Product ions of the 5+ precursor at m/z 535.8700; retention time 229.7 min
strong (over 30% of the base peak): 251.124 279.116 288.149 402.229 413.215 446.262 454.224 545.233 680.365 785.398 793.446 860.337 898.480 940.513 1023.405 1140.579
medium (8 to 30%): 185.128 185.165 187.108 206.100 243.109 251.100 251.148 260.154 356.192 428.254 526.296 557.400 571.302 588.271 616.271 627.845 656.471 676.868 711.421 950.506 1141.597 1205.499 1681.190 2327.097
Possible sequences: {"RMPC[Carbamidomethyl]AEDYLSVVLNQLC[Carbamidomethyl]VLHEK selected as M+1": "90%"}
PTMs: carbamidomethylation on C4 and carbamidomethylation on C17 | Elemental formula: C115H188N32O35S3 | Bonds covered: 11 of 21 | Taxon: Homo sapiens | Neutral mass: 2674.314 Da (M+1 peak)
Peak annotations: 187.11 -> int(SV) | 243.11 -> int(NQ) | 251.15 -> int(LH) | 260.15 -> a2 | 288.15 -> b2 | 356.19 -> int(LNQ) | 413.22 -> y3 | 526.30 -> y4 | 545.23 -> b4 | 588.27 -> a5 | 616.27 -> b5 | 676.87 -> y11^2 | 785.40 -> y6 | 860.34 -> b7 | 898.48 -> y7 | 1023.41 -> b8 | 1140.58 -> y9 | 1205.50 -> b10-H2O

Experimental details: Sample: Homo sapiens. Sample conditions: material: colon mucosa biopsy (sigmoid); clinical group: ulcerative colitis (non-inflamed tissue); method: nanoLC C18, Q Exactive Plus, positive DDA, label-free. Protease: trypsin. MS2 fragmentation method: HCD.